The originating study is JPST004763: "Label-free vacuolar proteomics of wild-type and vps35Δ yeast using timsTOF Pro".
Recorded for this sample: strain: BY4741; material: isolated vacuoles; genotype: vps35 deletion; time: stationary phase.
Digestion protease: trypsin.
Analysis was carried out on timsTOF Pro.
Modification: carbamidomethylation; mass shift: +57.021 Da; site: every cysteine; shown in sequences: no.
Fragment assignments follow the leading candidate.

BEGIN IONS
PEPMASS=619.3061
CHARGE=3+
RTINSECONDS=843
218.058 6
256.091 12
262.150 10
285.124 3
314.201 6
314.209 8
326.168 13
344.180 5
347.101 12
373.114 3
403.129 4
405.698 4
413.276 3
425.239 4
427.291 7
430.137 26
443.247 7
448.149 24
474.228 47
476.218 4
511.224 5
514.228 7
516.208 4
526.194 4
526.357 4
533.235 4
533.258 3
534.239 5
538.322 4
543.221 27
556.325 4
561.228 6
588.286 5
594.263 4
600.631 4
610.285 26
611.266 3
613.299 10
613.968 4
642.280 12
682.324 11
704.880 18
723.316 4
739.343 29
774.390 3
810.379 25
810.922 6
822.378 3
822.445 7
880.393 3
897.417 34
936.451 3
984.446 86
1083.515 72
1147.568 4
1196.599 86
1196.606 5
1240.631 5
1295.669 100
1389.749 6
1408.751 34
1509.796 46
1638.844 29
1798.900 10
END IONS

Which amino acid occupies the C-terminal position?
The residue is arginine (R).

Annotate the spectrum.
| m/z | ion |
|---|---|
| 262.150 | y2 +SR |
| 474.228 | y4 +PD |
| 682.324 | y6 +AH |
| 739.343 | y7 +G |
| 810.379 | y8 +A |
| 405.698 | y8++ |
| 897.417 | y9 +S |
| 984.446 | y10 +S |
| 1083.515 | y11 +V |
| 1196.599 | y12 +L |
| 1295.669 | y13 +V |
| 1408.751 | y14 +I |
| 704.880 | y14++ |
| 1509.796 | y15 +T |
| 1638.844 | y16 +E |
| 218.058 | b2 +GC |
| 347.101 | b3 +E |
| 448.149 | b4 +T |
| 561.228 | b5 +I |
| 594.263 | y5-NH3 |
| 880.393 | y9-NH3 |
| 533.258 | y11-H2O++ |
| 810.922 | y16-H2O++ |
| 430.137 | b4-H2O |
| 543.221 | b5-H2O |
| 533.235 | a5 |
| 613.299 | precursor-H2O+++ |
| 314.209 | TIV internal |
| 326.168 | ETI-H2O internal |
| 344.180 | ETI internal |
| 427.291 | TIVL internal |
| 443.247 | ETIV internal |

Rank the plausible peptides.
  GCETIVLVSSAGAHPDSR (99%)

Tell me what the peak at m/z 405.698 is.
m/z 405.698, ion y8++, the last 8 residues (AGAHPDSR), charge 2+.

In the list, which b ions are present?
b2, b3, b4 and b5.

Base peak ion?
Ion: y13. m/z: 1295.669. Corresponds to the last 13 residues (VLVSSAGAHPDSR), charge 1+.